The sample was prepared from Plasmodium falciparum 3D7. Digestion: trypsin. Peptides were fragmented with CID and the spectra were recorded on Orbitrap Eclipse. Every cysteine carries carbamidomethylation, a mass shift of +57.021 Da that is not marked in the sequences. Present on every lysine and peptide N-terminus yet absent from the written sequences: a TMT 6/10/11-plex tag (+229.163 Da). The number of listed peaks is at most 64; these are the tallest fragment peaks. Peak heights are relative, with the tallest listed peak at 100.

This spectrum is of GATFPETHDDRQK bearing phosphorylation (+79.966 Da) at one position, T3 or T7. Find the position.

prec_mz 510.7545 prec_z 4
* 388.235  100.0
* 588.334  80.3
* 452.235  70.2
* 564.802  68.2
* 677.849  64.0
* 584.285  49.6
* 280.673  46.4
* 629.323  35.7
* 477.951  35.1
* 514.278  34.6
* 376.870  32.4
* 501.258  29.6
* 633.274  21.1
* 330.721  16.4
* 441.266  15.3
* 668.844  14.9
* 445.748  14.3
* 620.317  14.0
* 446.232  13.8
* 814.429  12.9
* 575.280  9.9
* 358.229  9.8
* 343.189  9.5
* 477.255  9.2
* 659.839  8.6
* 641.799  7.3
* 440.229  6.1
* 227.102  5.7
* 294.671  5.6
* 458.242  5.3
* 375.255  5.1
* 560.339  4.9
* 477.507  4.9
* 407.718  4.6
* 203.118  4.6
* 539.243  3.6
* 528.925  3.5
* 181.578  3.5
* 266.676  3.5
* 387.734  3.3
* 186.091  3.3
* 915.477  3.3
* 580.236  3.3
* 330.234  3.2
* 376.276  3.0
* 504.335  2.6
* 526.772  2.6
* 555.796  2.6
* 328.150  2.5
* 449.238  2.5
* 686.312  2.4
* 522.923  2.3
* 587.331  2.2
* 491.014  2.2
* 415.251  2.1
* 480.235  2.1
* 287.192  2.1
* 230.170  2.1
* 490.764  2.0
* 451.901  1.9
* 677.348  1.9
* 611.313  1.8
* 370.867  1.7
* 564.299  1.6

T3 carries the modification: GAT(ph)FPETHDDRQK. The assignment to T3 agrees with y9(3+) at 452.235, y7(2+) at 564.802 and y9(2+) at 677.849, while the assignment to T7 does not.

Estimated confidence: 0.99
Peak annotations:
388.24 → y4(2+)
588.33 → b4-H3PO4
452.24 → y9(3+)
564.80 → y7(2+)
677.85 → y9(2+)
584.29 → b9-H3PO4(2+)
629.32 → y8(2+)
514.28 → y6(2+)
376.87 → y7(3+)
501.26 → y10(3+)
633.27 → b9(2+)
330.72 → y3(2+)
441.27 → b3-H3PO4
668.84 → y9-H2O(2+)
445.75 → y5(2+)
620.32 → y8-H2O(2+)
814.43 → b6-H3PO4
358.23 → b2
343.19 → y6(3+)
641.80 → b10-H3PO4(2+)
227.10 → internal PE
539.24 → b3
915.48 → b7-H3PO4
580.24 → internal PETHD
330.23 → a2
376.28 → y1
504.34 → y2
526.77 → b8-H3PO4(2+)
555.80 → y7-H2O(2+)
328.15 → internal PET
686.31 → b4
287.19 → b1
230.17 → whole tag